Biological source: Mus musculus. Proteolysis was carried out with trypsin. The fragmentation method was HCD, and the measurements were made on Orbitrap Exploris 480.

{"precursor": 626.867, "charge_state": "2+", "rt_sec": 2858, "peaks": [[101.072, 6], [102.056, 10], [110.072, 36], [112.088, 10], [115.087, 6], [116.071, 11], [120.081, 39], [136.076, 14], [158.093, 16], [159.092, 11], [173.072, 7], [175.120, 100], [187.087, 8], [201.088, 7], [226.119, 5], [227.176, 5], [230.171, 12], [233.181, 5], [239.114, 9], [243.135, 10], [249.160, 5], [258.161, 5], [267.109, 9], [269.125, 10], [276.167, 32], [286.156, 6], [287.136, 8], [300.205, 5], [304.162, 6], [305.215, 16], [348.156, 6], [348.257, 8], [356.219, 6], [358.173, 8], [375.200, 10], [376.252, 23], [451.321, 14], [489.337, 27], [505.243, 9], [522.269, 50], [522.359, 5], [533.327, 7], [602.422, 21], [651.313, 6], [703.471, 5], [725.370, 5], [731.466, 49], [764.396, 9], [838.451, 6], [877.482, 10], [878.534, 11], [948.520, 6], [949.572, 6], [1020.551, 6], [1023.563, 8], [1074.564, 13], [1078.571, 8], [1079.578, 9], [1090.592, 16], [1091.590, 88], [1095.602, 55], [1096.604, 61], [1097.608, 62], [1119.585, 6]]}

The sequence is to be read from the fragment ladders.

Converting the precursor at m/z 626.867 (2+) to neutral mass gives 1251.719 Da.

y series, read from the C-terminus, starting from water plus a proton (19.018):
y1 175.120: +156.102 = R
y2 304.162: +129.042 = E
y3 375.200: +71.038 = A
y4 522.269: +147.069 = F
y5 651.313: +129.044 = E
y6 764.396: +113.083 = L/I
y7 877.482: +113.086 = L/I
Difference between MH+ and the last y ion: 375.24 = A with the terminal +304.21

Start at 1.007 (a proton) and follow the b series from the N-terminus:
b1 376.252: +375.245 = A with the terminal +304.21
b2 489.337: +113.085 = L/I
b3 602.422: +113.085 = L/I
b4 731.466: +129.044 = E
b5 878.534: +147.068 = F
b6 949.572: +71.038 = A
Step from the final b ion to the whole peptide (MH+ - H2O): 285.14 = maybe E + R, or V + W; order not shown

For the matched peptide, (+304.21)-AILEFAER, the calculated mass is 1251.715 Da. Caveat: nothing in these steps tells L from I.

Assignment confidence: 0.99
Explained peaks: y1 = 175.120, y2 = 304.162, y3 = 375.200, y4 = 522.269, y5 = 651.313, y6 = 764.396, y7 = 877.482, b1 = 376.252, b2 = 489.337, b3 = 602.422, b4 = 731.466, b5 = 878.534, b6 = 949.572, y1-NH3 = 158.093, y2-NH3 = 287.136, y3-NH3 = 358.173, y4-NH3 = 505.243, a1 = 348.257, a4 = 703.471, EFA internal = 348.156, ILE internal = 356.219, immonium E = 102.056, immonium R-NH3 = 112.088, immonium F = 120.081, tag ion = 305.215